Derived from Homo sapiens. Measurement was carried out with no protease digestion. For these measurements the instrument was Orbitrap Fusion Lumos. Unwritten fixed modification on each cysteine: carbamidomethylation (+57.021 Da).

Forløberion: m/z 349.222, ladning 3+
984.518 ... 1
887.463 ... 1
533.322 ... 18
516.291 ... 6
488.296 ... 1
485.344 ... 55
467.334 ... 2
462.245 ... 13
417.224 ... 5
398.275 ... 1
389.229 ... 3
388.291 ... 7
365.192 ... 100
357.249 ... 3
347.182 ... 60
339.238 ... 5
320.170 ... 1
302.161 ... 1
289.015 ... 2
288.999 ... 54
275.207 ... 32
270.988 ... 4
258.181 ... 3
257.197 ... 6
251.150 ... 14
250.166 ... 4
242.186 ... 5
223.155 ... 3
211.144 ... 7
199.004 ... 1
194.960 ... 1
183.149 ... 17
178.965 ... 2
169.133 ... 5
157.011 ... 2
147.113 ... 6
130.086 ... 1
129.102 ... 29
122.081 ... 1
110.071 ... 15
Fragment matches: 110.071 Imm-H, 129.102 y1-H2O, 130.086 y1-NH3, 147.113 y1, 183.149 int(PI-CO), 211.144 int(PI), 223.155 a2, 242.186 int(IK), 251.150 b2, 257.197 y2-H2O, 258.181 y2-NH3, 275.207 y2, 339.238 int(PIK), 347.182 b3-H2O, 365.192 b3, 388.291 y3, 462.245 b4, 467.334 y4-H2O, 485.344 y4
Putative peptide: HLNPVPIKK
Probability correct: 0.99
Modified residues: none | Calculated mass: 1044.6444 Da | Intensity explained: 76% | Cleavages seen: 7 of 8 | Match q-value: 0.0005 | Species: Homo sapiens | Order not fixed by the main ion series: H1-L2